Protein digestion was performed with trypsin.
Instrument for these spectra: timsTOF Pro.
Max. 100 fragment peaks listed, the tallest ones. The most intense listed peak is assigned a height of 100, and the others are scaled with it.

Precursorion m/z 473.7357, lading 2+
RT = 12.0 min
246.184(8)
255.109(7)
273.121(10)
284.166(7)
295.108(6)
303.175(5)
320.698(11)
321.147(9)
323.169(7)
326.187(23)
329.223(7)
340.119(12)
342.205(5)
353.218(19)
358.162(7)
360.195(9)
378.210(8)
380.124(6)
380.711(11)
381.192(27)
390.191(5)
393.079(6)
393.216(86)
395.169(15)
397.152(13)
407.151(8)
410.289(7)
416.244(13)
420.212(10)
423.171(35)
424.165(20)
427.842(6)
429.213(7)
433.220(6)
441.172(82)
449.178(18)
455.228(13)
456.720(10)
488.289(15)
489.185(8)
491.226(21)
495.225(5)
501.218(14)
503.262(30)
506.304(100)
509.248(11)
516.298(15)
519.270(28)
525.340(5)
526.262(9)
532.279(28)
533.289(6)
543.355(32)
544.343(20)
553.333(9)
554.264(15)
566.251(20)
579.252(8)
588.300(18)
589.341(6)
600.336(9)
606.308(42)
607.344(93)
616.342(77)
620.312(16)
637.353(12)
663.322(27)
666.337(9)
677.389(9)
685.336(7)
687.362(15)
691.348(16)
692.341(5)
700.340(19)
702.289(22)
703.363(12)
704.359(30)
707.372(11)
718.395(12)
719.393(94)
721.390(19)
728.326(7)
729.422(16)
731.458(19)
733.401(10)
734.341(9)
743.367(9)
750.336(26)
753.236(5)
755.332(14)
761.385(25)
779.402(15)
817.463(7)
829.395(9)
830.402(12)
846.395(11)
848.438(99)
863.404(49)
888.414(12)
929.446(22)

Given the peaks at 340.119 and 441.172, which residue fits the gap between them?
That is a gap of 101.053, so it matches threonine (T) (residue mass 101.048).

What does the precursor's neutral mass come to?
First m/z − 1.00728, then × 2: 945.457 Da.

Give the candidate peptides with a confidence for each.
1) (pyro)-QGGNTLM(ox)VK	secure, 98%

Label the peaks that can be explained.
246.184 is y2 +VK; 393.216 is y3 +M(ox); 506.304 is y4 +L; 607.344 is y5 +T; 721.390 is y6 +N; 340.119 is b4; 441.172 is b5 +T; 554.264 is b6 +L; 488.289 is y4-18; 589.341 is y5-18; 704.359 is y6-17; 761.385 is y7-17; 380.711 is y7-18(2+); 381.192 is y7-17(2+); 526.262 is a6; 255.109 is int GNT-18; 273.121 is int GNT; 360.195 is int LM(ox)V

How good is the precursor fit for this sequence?
With a calculated m/z of 473.7368, the error comes to -2.2 ppm.

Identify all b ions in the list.
b4, b5 and b6.